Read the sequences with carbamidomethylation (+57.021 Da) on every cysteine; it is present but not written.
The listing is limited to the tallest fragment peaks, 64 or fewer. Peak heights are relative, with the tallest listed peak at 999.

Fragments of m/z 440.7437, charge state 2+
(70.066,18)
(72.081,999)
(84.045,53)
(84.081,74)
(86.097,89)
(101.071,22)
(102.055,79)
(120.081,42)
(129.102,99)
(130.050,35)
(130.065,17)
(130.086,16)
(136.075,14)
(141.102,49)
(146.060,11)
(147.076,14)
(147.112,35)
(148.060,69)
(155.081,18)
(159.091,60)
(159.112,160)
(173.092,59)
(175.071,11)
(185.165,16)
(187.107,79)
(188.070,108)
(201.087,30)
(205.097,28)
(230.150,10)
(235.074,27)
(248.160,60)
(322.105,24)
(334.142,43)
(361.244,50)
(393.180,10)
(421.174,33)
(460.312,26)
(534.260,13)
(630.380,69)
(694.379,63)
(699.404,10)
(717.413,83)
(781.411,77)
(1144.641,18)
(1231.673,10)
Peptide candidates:
  VSSM(+15.99)VLTK 99%
Calculated monoisotopic mass: 879.4736 Da; Matched intensity: 73%; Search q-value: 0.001; Protein: Heat shock cognate 71 kDa protein (HSPA8, P11142); Location: 119-126; Protein's organism: Homo sapiens; Precursor neutral mass: 879.473 Da; Specificity: one end was not made by the enzyme
Annotation:
147.11  y1
248.16  y2
361.24  y3
460.31  y4
694.38  y6
781.41  y7
187.11  b2
421.17  b4
129.10  y1-H2O
130.09  y1-NH3
230.15  y2-H2O
630.38  y6-CH4SO
717.41  y7-CH4SO
159.11  a2
393.18  a4
147.08  int(SS-CO)
175.07  int(SS)
235.07  int(SM(+15.99))
322.11  int(SSM(+15.99))
334.14  int(SM(+15.99)V)
72.08  immonium V
84.08  immonium K-NH3
86.10  immonium L/I

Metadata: The origin of the sample is Homo sapiens. The study maps phosphorylation sites on recombinant human Sgk3 kinase purified from two expression hosts, insect Sf9 cells and human HEK 293T cells, to check stimulation loop, turn motif and hydrophobic motif phosphorylation. Each purified protein was digested with GluC and analysed by LC-MS/MS. Experimental condition: strain: HEK 293T cells (expression host); material: purified recombinant Sgk3 protein; extract: GluC digest. The digestion used Glu-C. Instrument of acquisition: Q Exactive. Note that fragments of known charge are reported as if singly charged.